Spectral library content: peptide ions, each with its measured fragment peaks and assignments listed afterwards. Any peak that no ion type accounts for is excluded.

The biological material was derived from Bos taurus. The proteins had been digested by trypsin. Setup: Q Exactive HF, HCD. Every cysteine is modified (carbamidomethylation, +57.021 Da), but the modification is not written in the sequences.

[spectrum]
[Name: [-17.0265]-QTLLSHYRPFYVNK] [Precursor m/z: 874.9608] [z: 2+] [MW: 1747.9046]
m/z & rel. int. & assignment \\
261.156 & 100 & y2 \\
695.352 & 68 & b11^2+ \\
1310.662 & 62 & y10 \\
1460.765 & 60 & a12 \\
1488.766 & 48 & b12 \\
1086.570 & 47 & y8 \\
1389.692 & 42 & b11 \\
982.507 & 42 & b8 \\
866.447 & 42 & prec-NH3^2+ \\
802.405 & 37 & b13^2+ M+1 \\
129.102 & 35 & y1-H2O \\
147.113 & 35 & y1 \\
744.882 & 34 & b12^2+ \\
1223.640 & 34 & y9 \\
613.819 & 34 & b10^2+ \\
801.903 & 31 & b13^2+ \\
923.497 & 26 & y7 \\
865.952 & 26 & prec-H2O^2+ \\
110.072 & 25 & Imm-H \\
360.227 & 23 & y3 \\
244.131 & 21 & y2-NH3 \\
612.319 & 21 & y9^2+ \\
136.074 & 21 & Imm-Y \\
767.412 & 21 & y6 \\
Chance of being right: 0.99